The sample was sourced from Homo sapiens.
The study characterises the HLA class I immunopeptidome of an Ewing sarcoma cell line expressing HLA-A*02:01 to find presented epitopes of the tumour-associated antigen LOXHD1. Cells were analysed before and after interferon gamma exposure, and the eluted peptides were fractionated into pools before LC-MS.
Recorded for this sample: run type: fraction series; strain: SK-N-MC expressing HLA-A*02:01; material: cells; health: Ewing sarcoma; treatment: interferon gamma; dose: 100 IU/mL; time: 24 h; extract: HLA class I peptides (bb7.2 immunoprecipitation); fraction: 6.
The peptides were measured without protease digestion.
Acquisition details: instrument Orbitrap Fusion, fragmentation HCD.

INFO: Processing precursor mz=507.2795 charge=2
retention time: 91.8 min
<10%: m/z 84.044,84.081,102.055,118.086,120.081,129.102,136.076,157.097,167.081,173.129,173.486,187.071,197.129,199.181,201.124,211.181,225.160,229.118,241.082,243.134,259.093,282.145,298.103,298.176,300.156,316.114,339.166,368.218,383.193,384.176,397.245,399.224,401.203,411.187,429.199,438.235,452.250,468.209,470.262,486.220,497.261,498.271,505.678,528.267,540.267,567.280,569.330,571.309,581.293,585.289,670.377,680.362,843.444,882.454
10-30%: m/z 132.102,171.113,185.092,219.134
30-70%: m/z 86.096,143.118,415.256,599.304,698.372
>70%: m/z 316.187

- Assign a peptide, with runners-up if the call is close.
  {"GLEEGLVPSL": "99%"}

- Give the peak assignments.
  y1 +L = 132.102 | y2 +S = 219.134 | y3 +P = 316.187 | y4 +V = 415.256 | y8 = 843.444 | b2 +GL = 171.113 | b3 +E = 300.156 | b4 +E = 429.199 | b5 +G = 486.220 | b6 +L = 599.304 | b7 +V = 698.372 | b9 +PS = 882.454 | y2-18 = 201.124 | y3-18 = 298.176 | y4-18 = 397.245 | b3-18 = 282.145 | b4-18 = 411.187 | b5-18 = 468.209 | b6-18 = 581.293 | b7-18 = 680.362 | a2 = 143.118 | a4 = 401.203 | a6 = 571.309 | a7 = 670.377 | parent-18^2 = 498.271 | PS-28 internal = 157.097 | PS-18 internal = 167.081 | PS internal = 185.092 | EG internal = 187.071 | VP internal = 197.129 | EE-18 internal = 241.082 | LE internal = 243.134 | EE internal = 259.093 | EEG-18 internal = 298.103 | EEG internal = 316.114 | EGLV internal = 399.224 | imm. E-18 = 84.044 | imm. L/I = 86.096 | imm. E = 102.055